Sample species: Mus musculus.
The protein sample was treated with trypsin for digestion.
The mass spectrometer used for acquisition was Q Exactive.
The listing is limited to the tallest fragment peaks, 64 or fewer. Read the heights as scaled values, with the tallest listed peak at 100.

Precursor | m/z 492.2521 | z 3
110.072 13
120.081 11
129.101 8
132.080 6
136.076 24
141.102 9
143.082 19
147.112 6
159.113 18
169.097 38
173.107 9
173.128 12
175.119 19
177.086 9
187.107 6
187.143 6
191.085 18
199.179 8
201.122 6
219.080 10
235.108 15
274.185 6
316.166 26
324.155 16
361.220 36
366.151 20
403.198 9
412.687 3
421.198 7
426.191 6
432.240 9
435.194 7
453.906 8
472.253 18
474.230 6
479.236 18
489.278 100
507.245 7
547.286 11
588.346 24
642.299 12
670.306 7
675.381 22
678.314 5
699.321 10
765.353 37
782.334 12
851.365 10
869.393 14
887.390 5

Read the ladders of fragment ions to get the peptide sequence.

Taking the precursor at m/z 492.2521 with its charge of 3+, we get a neutral mass of 1473.734 Da.

The y ions, taken from the C-terminus, build up from water plus a proton (19.018):
y1 175.119: +156.101 = R
y2 274.185: +99.066 = V
y3 361.220: +87.035 = S
y4 489.278: +128.058 = Q
y5 588.346: +99.068 = V
y6 675.381: +87.035 = S
From the end of the y ladder to the whole peptide (MH+): 799.36 = an open gap

In the b series, reading runs from the N-terminus and begins at a proton (1.007):
b? 366.151: +365.144 = an open gap
b? 479.236: +113.085 = L/I
b? 642.299: +163.063 = Y
b? 699.321: +57.022 = G

The complement of y 675.381 lies 101.05 from b 699.321: T

Putting the steps together: <gap 365.144>LYGTSVQSVR. This is not a full sequence. L = Leu or Ile.

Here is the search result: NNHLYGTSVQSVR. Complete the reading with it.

365.144 Da is NNH, whose residues add up to 365.145.
Calculated mass 1473.732 Da; observed 1473.734 Da.

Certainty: 0.99
Annotation:
- 110.072: immonium H
- 136.076: immonium Y
- 159.113: int. SV-CO
- 169.097: int. SV-H2O
- 175.119: y1
- 187.107: int. SV
- 274.185: y2
- 361.220: y3
- 366.151: b3
- 435.194: b8-H2O 2+
- 472.253: y4-NH3
- 479.236: b4
- 489.278: y4
- 588.346: y5
- 642.299: b5
- 675.381: y6
- 699.321: b6
- 869.393: b8-H2O